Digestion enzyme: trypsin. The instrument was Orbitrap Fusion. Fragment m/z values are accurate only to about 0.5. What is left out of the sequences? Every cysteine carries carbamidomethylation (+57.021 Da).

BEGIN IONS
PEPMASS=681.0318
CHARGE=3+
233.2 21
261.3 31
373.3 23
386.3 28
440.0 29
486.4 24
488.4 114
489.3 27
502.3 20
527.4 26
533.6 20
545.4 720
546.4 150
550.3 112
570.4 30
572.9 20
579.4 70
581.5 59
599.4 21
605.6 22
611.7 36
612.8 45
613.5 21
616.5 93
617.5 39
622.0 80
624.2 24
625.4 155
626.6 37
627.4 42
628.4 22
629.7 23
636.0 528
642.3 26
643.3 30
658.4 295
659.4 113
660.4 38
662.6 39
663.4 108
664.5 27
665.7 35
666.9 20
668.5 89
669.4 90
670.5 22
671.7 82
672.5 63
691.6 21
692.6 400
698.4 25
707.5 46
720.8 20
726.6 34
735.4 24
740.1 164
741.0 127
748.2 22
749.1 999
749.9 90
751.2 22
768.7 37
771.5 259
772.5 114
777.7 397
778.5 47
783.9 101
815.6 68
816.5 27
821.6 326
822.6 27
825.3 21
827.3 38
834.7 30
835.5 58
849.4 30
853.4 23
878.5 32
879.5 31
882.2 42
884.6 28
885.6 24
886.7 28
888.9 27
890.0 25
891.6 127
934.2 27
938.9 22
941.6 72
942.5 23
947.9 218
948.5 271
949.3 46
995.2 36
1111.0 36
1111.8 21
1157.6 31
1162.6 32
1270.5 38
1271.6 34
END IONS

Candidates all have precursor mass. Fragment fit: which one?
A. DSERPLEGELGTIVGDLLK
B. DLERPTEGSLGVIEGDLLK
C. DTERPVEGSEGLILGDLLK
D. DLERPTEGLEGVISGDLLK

Answer: C

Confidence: very strong
Annotation:
| m/z | ion |
|---|---|
| 749.1 | b14++ |
| 545.4 | y5+ |
| 636.0 | b12++ |
| 692.6 | b13++ |
| 777.7 | b15++ |
| 658.4 | y6+ |
| 771.5 | y7+ |
| 947.9 | b18++ |
| 740.1 | b14-H2O++ |
| 546.4 | y5+ M+1 |
| 891.6 | b17++ |
| 488.4 | y4+ |
| 772.5 | y7+ M+1 |
| 659.4 | y6+ M+1 |
| 663.4 | y13-H2O++ |
| 941.6 | y9+ |
| 672.5 | y13++ |
| 827.3 | b7+ |
| 1270.5 | b12+ |
| 1271.6 | b12+ M+1 |
| 489.3 | y4+ M+1 |
| 698.4 | b6+ |
| 942.5 | y9+ M+1 |
| 373.3 | y3+ |
| 502.3 | b4+ |